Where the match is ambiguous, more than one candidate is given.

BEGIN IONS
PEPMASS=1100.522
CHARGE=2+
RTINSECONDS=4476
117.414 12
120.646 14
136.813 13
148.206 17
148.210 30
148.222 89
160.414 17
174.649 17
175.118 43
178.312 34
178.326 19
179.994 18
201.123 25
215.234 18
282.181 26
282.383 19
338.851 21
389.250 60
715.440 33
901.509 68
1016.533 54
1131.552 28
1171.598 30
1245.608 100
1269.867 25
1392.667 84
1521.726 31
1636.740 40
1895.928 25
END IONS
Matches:
1. LSVTYDEFNDDGENLVTIR, probability 99%
Chemical formula: C95H146N24O36; Calculated mass: 2199.0332 Da; Cleavages seen: 11 of 18; Order not fixed by the main ion series: L1-S2, V3-Y5, G12-E13, N14-V16, T17-I18
Fragment assignments: y1 = 175.118, b2 = 201.123, b3-H2O = 282.181, y3 = 389.250, y6 = 715.440, y8 = 901.509, y9 = 1016.533, y10 = 1131.552, y11 = 1245.608, y12 = 1392.667, y13 = 1521.726, y14 = 1636.740

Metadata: The study covers Yarrowia lipolytica and Rhodotorula toruloides. Sample details: strain: IFO0880; material: cells; method: label-free data-dependent acquisition, Orbitrap Fusion Lumos. Digestion was done with trypsin. Acquired with HCD fragmentation.